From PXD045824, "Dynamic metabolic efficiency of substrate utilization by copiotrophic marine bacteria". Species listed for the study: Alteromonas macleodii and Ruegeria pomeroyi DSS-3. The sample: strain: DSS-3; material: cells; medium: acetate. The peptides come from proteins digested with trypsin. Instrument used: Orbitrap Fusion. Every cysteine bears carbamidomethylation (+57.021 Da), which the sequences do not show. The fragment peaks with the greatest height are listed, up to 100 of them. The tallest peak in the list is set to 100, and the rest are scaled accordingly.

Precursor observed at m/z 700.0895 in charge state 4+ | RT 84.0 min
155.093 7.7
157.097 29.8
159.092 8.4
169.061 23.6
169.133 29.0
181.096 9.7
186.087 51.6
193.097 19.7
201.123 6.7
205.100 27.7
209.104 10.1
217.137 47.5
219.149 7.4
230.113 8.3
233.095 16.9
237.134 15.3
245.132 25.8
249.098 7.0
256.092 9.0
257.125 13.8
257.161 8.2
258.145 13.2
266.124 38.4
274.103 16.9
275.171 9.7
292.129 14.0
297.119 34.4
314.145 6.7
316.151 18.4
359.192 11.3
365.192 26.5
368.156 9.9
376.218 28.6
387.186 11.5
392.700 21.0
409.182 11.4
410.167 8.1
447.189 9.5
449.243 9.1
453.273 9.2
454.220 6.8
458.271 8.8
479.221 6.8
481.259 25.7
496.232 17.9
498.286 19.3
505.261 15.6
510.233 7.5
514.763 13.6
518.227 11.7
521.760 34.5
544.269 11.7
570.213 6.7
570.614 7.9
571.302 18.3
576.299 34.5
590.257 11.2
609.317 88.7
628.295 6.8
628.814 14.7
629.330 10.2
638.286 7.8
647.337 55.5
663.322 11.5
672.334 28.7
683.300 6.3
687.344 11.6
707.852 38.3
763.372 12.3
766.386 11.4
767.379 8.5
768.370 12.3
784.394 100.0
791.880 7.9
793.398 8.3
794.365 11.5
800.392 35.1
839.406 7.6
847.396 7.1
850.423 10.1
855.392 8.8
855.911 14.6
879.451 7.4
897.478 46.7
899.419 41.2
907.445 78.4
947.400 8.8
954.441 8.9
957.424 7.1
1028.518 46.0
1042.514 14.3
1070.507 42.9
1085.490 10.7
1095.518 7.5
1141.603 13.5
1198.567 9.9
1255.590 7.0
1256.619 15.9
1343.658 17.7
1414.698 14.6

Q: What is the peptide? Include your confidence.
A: IMVHQPSGGYQGQASDIMIHAAETQK, confident

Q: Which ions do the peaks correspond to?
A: 186.087 (internal QG), 209.104 (internal HA), 217.137 (a2+), 230.113 (internal TQ), 237.134 (internal VH), 245.132 (b2+), 256.092 (internal ASD-H2O), 257.125 (internal GQA), 257.161 (y2-H2O+), 258.145 (y2-NH3+), 266.124 (internal HQ), 274.103 (internal ASD), 275.171 (y2+), 292.129 (internal YQ), 314.145 (internal QGQ), 316.151 (internal SDI), 359.192 (y3-NH3+), 365.192 (internal VHQ), 376.218 (y3+), 387.186 (internal ASDI), 392.700 (y7++), 409.182 (internal HAAE), 447.189 (internal SDIM), 449.243 (y8++), 481.259 (b4+), 496.232 (internal MVHQ), 505.261 (y4+), 514.763 (y9++), 571.302 (y10++), 576.299 (y5+), 590.257 (internal PSGGYQ), 609.317 (b5+), 628.295 (b12++), 628.814 (y11++), 629.330 (y6-H2O+), 647.337 (y6+), 663.322 (y12-H2O++), 672.334 (y12++), 707.852 (y13++), 763.372 (y14-NH3++), 766.386 (y7-H2O+), 784.394 (y7+), 791.880 (y15-NH3++), 793.398 (b7+), 800.392 (y15++), 850.423 (b8+), 855.911 (y16-NH3++), 879.451 (a9+), 897.478 (y8+), 907.445 (b9+), 1028.518 (y9+), 1042.514 (a10+), 1070.507 (b10+), 1141.603 (y10+), 1198.567 (b11+), 1255.590 (b12+), 1256.619 (y11+), 1343.658 (y12+), 1414.698 (y13+)

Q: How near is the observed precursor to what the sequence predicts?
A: Error -1.2 ppm vs. calculated m/z 700.0904.

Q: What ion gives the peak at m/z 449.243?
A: m/z 449.243, ion y8++, the last 8 residues (IHAAETQK), charge 2+.

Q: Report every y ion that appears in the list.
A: y2, y3, y4, y5, y6, y7, y8, y9, y10, y11, y12, y13 and y15.